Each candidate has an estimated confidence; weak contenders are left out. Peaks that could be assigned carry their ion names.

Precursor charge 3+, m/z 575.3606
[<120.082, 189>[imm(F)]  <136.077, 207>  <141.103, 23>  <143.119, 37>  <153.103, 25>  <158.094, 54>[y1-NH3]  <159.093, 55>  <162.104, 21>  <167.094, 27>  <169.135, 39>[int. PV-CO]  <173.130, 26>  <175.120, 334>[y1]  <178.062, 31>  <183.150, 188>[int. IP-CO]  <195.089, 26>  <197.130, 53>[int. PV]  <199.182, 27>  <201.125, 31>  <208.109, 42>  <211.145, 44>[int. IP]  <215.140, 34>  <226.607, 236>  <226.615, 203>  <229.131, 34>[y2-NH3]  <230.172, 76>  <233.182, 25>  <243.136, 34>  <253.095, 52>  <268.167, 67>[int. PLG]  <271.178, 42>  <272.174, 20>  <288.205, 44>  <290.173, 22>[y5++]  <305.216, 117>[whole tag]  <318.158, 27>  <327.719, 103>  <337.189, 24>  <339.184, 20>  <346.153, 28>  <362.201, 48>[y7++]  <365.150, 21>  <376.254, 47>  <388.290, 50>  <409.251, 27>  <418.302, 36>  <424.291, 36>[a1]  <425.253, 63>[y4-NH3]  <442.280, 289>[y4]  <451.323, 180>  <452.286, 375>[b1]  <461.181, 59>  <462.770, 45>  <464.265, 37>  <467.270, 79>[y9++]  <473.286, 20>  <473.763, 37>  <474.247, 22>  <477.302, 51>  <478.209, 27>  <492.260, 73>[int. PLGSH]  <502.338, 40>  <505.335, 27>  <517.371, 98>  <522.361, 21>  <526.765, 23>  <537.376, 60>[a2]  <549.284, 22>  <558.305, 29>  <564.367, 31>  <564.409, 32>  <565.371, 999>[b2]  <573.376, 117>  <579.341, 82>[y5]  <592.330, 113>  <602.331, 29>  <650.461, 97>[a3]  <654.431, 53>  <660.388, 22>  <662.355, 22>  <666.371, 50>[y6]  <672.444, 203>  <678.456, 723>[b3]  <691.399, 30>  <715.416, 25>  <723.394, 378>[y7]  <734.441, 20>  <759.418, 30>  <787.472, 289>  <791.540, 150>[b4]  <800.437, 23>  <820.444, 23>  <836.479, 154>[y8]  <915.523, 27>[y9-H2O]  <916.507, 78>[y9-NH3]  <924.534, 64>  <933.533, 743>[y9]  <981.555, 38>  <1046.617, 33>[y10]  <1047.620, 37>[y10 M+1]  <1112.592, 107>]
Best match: [TMTpro]-FLIIPLGSHPVAR, probability 99%
Mods: a TMTpro tag on the N-terminus
Calculated mass: 1723.0470 Da
Mass error: +7.5 ppm
Matched intensity: 60%
Bonds covered: 10 of 12
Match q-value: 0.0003
Stretches of unproven order: P10-A12

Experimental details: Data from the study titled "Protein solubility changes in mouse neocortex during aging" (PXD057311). Sample: Mus musculus. Neocortex tissue fractions run on short gels, in-gel trypsin digestion, TMT 18-plex labelling, pooling, basic pH reverse phase fractionation, nano C18 LC-MS/MS (90 min gradient) in data-dependent HCD mode on an Orbitrap. Enzyme used for proteolysis: trypsin. MS2 spectra: HCD, acquired on Orbitrap Exploris 480.